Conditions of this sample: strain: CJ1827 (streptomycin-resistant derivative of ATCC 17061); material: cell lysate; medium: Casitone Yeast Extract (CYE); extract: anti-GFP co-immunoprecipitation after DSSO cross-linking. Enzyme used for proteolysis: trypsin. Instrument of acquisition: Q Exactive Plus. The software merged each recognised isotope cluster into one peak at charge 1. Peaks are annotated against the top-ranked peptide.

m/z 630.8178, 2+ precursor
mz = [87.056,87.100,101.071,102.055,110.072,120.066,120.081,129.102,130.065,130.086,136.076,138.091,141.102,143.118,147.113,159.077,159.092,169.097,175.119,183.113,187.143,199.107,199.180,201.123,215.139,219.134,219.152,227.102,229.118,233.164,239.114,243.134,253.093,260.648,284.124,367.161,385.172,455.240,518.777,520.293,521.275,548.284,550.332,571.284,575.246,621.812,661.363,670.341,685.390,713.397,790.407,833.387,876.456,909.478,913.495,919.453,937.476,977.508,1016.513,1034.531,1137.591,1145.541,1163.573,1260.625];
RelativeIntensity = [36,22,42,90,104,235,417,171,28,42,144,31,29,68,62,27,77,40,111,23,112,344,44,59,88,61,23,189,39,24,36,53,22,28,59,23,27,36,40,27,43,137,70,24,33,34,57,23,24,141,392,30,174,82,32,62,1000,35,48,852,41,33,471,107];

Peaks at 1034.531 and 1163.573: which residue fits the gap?
Observed 129.042, residue mass 129.043, matched to glutamate (E).

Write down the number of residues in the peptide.
It has 10 residues.

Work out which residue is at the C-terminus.
The residue is arginine (R).

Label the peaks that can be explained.
mz,ion
102.055,immonium E
136.076,immonium Y
175.119,y1
199.107,a2
227.102,b2
284.124,b3
367.161,b4-H2O
385.172,b4
550.332,y4
621.812,parent-H2O²⁺
713.397,y5
876.456,y6
977.508,y7
1016.513,y8-H2O
1034.531,y8
1163.573,y9
1260.625,parent

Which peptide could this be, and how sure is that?
PEGTYYYIVR - 0.99